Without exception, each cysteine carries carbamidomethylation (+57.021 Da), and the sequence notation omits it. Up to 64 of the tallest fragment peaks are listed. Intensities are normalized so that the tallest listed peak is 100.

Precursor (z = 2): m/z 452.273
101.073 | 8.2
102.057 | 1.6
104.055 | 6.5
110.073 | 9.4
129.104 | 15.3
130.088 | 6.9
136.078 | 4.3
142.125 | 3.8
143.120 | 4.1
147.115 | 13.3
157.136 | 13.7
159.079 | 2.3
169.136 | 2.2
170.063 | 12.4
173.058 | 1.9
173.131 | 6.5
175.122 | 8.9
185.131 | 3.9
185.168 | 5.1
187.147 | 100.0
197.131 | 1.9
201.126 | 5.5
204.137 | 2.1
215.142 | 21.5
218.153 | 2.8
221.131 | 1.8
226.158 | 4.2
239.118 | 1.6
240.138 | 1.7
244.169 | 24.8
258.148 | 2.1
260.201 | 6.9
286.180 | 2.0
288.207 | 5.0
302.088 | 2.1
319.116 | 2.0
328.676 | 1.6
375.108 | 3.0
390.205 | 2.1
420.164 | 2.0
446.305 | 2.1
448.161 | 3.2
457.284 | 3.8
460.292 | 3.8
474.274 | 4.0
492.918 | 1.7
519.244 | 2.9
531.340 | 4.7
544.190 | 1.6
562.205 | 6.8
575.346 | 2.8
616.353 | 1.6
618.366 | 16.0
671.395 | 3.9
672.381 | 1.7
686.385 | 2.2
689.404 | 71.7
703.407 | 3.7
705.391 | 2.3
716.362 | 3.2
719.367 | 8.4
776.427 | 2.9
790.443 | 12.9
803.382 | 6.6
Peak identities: 157.14 (int(IA-28)), 159.08 (int(AS)), 175.12 (y1), 185.13 (int(IA)), 187.15 (a2), 197.13 (b2-18), 215.14 (b2), 286.18 (b3), 288.21 (y2), 460.29 (y4), 618.37 (y6), 671.40 (y7-18), 672.38 (y7-17), 689.40 (y7)
Peptide call: TIASATAIR (confidence 99%)
PTMs: none
Theoretical neutral mass: 902.5185 Da
Backbone bonds with an ion: 5 of 8
Observed mass: 902.531 Da
Order taken from the database: T1-I2, S4-A5, T6-A7
Likely co-fragmented peptide: ISQESVLK, 2+, precursor 452.27. Ions: 147.12 (y1), 201.13 (b2), 260.20 (y2), 446.31 (y4), 575.35 (y5), 703.41 (y6), 790.44 (y7)

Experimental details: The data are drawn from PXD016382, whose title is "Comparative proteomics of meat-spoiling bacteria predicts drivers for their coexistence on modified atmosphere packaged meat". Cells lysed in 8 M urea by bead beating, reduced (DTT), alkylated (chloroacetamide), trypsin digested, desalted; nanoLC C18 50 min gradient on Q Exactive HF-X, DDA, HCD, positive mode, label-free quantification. Experimental condition: material: bacterial cells; medium: meat simulation medium; time: exponential growth phase. Proteins were digested with trypsin. MS/MS on Q Exactive HF-X, fragmentation by HCD.